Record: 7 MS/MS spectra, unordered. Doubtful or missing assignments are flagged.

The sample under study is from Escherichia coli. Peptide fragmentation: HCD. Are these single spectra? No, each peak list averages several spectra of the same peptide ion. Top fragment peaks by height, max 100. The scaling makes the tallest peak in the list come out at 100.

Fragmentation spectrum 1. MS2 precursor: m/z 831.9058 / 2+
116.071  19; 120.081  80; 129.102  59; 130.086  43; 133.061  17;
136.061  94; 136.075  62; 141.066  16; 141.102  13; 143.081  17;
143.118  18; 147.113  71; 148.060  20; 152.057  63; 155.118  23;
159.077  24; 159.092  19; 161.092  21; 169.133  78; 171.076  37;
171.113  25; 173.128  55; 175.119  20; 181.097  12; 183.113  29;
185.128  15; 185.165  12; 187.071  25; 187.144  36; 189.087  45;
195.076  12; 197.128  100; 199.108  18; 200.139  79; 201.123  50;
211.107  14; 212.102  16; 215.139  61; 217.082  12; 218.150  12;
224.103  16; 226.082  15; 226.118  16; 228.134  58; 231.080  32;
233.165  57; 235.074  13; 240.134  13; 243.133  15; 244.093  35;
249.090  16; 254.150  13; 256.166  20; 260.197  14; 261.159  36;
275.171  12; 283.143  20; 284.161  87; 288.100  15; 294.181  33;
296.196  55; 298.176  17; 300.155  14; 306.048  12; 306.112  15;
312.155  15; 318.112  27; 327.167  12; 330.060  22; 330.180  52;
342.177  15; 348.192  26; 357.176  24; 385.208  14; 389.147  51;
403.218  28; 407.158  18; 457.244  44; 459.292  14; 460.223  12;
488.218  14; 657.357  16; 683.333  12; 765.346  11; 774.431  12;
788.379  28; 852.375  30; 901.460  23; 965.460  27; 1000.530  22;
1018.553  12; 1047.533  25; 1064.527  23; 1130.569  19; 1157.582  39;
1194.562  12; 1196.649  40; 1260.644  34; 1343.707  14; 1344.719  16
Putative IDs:
- ASM[Oxidation]TVGTNLDTVYFK [0.99]
Modifications: oxidation on M3 | Calculated monoisotopic mass: 1661.7971 Da
What each peak is: 147.11 (y1), 294.18 (y2), 457.24 (y3), 657.36 (y5), 1157.58 (y10), 159.08 (b2), 306.11 (b3), 407.16 (b4), 129.10 (y1-18), 130.09 (y1-17), 141.07 (b2-18), 288.10 (b3-18), 389.15 (b4-18), 488.22 (b5-18), 120.08 (Imm-F), 136.08 (Imm-Y)

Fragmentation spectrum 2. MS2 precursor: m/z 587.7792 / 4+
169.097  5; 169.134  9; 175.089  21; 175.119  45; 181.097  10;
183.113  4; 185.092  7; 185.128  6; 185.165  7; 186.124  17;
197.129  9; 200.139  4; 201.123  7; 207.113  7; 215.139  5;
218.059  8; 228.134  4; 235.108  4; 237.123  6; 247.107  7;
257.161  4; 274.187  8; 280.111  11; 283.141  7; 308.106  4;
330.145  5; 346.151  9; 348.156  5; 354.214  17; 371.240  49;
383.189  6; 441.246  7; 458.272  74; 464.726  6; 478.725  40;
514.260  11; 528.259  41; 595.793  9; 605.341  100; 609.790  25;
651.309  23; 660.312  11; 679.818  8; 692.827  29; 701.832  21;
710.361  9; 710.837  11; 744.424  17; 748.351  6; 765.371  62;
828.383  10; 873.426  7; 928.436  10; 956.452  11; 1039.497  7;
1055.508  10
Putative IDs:
- C[Carbamidomethyl]GKPFTHQVYTTYC[Carbamidomethyl]FSPVR [0.99]
Modifications: carbamidomethylation on C1 and carbamidomethylation on C14 | Calculated monoisotopic mass: 2347.0878 Da
What each peak is: 175.12 (y1), 274.19 (y2), 371.24 (y3), 186.12 (y3^2), 458.27 (y4), 605.34 (y5), 765.37 (y6), 383.19 (y6^2), 928.44 (y7), 464.73 (y7^2), 218.06 (b2), 346.15 (b3), 828.38 (b7), 478.73 (b8^2), 1055.51 (b9), 528.26 (b9^2), 609.79 (b10^2), 660.31 (b11^2), 710.84 (b12^2), 257.16 (y2-17), 354.21 (y3-17), 441.25 (y4-17), 748.35 (y6-17), 651.31 (b11-18^2), 701.83 (b12-18^2), 169.13 (internal-PV-28), 185.09 (internal-SP), 197.13 (internal-PV), 200.14 (internal-QV-28), 207.11 (internal-FS-28), 228.13 (internal-QV), 235.11 (internal-FS), 280.11 (internal-C[Carbamidomethyl]F-28), 308.11 (internal-C[Carbamidomethyl]F), 710.36 (internal-PFTHQV)

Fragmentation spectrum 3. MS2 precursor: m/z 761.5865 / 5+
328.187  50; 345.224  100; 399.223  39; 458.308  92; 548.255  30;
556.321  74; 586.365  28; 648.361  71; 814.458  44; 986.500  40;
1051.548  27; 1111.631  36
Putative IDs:
- DIVAIGC[Carbamidomethyl]HGQTVWHEPTGVAPHTLQIGDNNQIVAR [0.60]
What each peak is: 345.22 (y3), 458.31 (y4), 586.37 (y5), 814.46 (y7), 986.50 (y9), 328.19 (b3), 399.22 (b4)

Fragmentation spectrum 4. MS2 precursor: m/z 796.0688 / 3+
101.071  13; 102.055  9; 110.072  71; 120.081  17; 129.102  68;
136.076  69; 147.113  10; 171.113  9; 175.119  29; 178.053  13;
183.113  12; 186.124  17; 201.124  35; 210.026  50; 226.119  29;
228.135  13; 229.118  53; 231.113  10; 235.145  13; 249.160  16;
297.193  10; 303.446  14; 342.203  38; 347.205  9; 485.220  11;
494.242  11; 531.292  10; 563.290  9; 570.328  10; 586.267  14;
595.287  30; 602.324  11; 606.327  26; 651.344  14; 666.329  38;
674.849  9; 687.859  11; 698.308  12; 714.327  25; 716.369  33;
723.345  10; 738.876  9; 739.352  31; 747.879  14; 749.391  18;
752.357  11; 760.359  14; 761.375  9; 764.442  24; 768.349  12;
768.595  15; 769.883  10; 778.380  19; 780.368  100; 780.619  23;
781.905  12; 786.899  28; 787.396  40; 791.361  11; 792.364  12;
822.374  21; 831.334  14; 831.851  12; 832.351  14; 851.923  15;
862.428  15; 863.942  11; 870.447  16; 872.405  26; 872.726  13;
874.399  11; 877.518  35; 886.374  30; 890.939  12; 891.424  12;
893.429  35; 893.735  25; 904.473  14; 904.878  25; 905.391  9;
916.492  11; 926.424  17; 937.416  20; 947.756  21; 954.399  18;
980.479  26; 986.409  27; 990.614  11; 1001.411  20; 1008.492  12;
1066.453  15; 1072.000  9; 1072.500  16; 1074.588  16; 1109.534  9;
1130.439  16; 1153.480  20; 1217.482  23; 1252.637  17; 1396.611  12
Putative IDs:
- APKPGAELLLGDDESINATM[Oxidation]TAR [0.99]
Modifications: oxidation on M20 | Calculated monoisotopic mass: 2385.1846 Da
What each peak is: 175.12 (y1), 347.21 (y3), 494.24 (y4), 595.29 (y5), 666.33 (y6), 780.37 (y7), 980.48 (y9), 1109.53 (y10), 1396.61 (y13), 297.19 (b3), 651.34 (b7), 764.44 (b8), 877.52 (b9), 990.61 (b10), 531.29 (y5-64), 602.32 (y6-64), 716.37 (y7-64), 916.49 (y9-64), 738.88 (b15-17^2), 851.92 (b17-18^2), 226.12 (internal-PGA), 102.06 (Imm-E)

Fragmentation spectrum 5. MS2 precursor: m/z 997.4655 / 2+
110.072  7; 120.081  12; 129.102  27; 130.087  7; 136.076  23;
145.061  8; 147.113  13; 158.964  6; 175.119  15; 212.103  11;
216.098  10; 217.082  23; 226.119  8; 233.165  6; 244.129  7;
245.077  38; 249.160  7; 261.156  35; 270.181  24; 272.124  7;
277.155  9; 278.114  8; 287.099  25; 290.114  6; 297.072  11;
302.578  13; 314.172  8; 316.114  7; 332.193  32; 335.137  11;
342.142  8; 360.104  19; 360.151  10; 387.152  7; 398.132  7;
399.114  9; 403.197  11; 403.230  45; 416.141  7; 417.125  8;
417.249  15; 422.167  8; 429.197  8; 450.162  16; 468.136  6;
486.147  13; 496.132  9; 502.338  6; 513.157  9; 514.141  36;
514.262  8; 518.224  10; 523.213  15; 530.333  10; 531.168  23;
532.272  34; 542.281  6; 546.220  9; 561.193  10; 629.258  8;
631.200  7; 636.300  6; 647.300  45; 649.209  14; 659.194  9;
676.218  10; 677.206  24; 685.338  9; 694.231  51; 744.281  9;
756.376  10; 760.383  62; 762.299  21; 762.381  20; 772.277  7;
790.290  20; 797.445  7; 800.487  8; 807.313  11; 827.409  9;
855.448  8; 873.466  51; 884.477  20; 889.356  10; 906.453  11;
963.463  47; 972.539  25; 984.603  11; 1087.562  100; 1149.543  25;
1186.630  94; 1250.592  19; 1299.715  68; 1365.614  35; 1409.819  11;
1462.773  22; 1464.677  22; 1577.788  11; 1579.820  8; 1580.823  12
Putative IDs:
- DEDGN[Deamidated]YLVDVILDEAANK [0.99]
Modifications: deamidation on N5 | Calculated monoisotopic mass: 1992.9164 Da
What each peak is: 147.11 (y1), 261.16 (y2), 332.19 (y3), 403.23 (y4), 532.27 (y5), 647.30 (y6), 760.38 (y7), 873.47 (y8), 972.54 (y9), 1087.56 (y10), 1186.63 (y11), 1299.72 (y12), 1462.77 (y13), 245.08 (b2), 360.10 (b3), 417.13 (b4), 129.10 (y1-18), 130.09 (y1-17), 244.13 (y2-17), 514.26 (y5-18), 399.11 (b4-18), 514.14 (b5-18), 677.21 (b6-18), 790.29 (b7-18), 889.36 (b8-18), 217.08 (a2), 249.16 (internal-YL-28), 272.12 (internal-EAA), 277.16 (internal-YL), 314.17 (internal-VDV), 316.11 (internal-DEA), 387.15 (internal-DEAA), 429.20 (internal-LDEA), 136.08 (Imm-Y)

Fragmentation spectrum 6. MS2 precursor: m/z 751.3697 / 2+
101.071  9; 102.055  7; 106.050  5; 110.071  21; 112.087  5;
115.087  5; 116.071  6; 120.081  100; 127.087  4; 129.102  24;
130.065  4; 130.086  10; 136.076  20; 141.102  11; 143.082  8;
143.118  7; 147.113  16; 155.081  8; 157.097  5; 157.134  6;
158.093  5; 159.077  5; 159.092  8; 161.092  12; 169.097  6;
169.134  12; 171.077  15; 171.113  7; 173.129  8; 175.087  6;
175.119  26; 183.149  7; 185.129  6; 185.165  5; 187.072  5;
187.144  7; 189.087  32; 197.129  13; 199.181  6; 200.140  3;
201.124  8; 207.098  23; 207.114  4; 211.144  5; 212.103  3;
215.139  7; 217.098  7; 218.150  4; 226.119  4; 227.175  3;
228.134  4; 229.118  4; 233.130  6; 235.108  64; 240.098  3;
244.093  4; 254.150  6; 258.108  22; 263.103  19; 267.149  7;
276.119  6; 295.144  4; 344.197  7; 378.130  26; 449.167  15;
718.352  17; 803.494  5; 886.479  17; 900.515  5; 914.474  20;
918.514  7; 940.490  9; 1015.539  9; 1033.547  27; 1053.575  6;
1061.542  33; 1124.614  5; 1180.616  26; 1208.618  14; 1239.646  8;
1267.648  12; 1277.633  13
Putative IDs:
- DFDAIRPVFFSTS [0.99]
Modifications: none | Calculated monoisotopic mass: 1500.7249 Da
What each peak is: 106.05 (y1), 207.10 (y2), 940.49 (y8), 1053.58 (y9), 1124.61 (y10), 1239.65 (y11), 263.10 (b2), 378.13 (b3), 449.17 (b4), 718.35 (b6), 914.47 (b8), 1061.54 (b9), 1208.62 (b10), 189.09 (y2-18), 276.12 (y3-18), 1277.63 (b11-18), 235.11 (a2), 886.48 (a8), 1033.55 (a9), 1180.62 (a10), 157.13 (internal-AI-28), 159.08 (internal-DA-28), 169.13 (internal-PV-28), 185.13 (internal-AI), 187.07 (internal-DA), 197.13 (internal-PV), 267.15 (internal-FF-28), 295.14 (internal-FF), 344.20 (internal-PVF), 112.09 (Imm-R-17), 120.08 (Imm-F)

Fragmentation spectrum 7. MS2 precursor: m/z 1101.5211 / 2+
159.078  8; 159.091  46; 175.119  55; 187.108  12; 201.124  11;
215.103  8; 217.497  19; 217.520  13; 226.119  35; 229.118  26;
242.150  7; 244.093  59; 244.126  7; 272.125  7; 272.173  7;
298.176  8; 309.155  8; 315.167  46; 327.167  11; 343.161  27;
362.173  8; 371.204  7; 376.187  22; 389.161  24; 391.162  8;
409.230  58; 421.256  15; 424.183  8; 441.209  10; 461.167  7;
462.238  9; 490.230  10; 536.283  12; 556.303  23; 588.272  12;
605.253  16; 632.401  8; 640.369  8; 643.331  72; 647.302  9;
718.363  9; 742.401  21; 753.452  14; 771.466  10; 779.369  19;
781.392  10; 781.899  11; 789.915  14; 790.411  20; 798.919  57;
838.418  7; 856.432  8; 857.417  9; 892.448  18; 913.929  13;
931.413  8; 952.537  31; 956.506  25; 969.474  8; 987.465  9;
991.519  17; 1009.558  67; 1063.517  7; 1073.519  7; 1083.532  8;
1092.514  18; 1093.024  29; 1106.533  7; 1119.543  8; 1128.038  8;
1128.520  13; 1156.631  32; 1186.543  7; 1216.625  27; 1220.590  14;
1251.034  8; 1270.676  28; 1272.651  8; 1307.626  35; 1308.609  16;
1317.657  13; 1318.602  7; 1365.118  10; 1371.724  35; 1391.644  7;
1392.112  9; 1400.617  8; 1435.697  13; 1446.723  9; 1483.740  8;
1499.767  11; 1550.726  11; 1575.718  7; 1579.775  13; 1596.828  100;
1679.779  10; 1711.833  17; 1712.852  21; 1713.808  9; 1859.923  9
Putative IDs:
- DLFFEDKSNDVIQDDVFR [0.99]
Modifications: none | Calculated monoisotopic mass: 2201.0277 Da
What each peak is: 175.12 (y1), 421.26 (y3), 536.28 (y4), 779.37 (y6), 892.45 (y7), 991.52 (y8), 1220.59 (y10), 1307.63 (y11), 718.36 (y12^2), 1679.78 (y14), 913.93 (y15^2), 987.47 (y16^2), 229.12 (b2), 376.19 (b3), 201.12 (a2), 1092.51 (prec-18^2), 362.17 (internal-DVF), 424.18 (internal-FFE), 1093.02 (prec-18^2 iso1), 1308.61 (y11 iso1)